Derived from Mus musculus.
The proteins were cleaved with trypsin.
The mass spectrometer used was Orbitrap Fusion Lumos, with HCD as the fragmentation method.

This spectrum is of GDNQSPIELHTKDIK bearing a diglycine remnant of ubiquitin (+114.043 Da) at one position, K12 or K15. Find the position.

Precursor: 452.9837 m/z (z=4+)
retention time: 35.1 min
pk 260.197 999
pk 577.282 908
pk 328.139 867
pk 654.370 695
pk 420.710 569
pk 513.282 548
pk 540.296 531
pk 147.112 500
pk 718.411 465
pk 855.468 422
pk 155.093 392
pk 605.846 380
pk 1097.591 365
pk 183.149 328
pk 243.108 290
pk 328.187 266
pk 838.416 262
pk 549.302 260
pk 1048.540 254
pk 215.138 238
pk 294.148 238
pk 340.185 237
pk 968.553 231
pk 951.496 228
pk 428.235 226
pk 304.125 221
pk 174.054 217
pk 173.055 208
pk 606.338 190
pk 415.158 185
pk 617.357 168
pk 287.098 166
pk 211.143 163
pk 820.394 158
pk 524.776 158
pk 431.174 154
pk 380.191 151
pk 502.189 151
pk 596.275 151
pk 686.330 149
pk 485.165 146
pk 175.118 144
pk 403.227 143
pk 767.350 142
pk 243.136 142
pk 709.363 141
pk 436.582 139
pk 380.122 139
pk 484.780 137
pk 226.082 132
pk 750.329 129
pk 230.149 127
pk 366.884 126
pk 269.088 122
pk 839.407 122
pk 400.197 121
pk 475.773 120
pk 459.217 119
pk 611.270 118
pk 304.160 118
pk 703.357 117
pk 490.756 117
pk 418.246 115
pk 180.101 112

It is on K12, making the peptide GDNQSPIELHTK[GG]DIK. With the modification on K12 there is a fit to y1 at 147.112 and y2 at 260.197; with it on K15 there is not.

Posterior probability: 99%
Assigned peaks:
ion	m/z
y1	147.11
y2	260.20
y4	617.36
y5	718.41
y6	855.47
y6++	428.24
y7	968.55
y7++	484.78
y8	1097.59
y8++	549.30
y9++	605.85
y10++	654.37
y10+++	436.58
b2	173.06
b3	287.10
b4	415.16
b5	502.19
y7-H2O++	475.77
y8-H2O++	540.30
b3-H2O	269.09
b5-NH3	485.17
internal PI-CO	183.15
internal PI	211.14
internal NQ	243.11
internal PIE	340.19
internal ELH	380.19
internal TK[GG]D	459.22
internal HTK[GG]D	596.28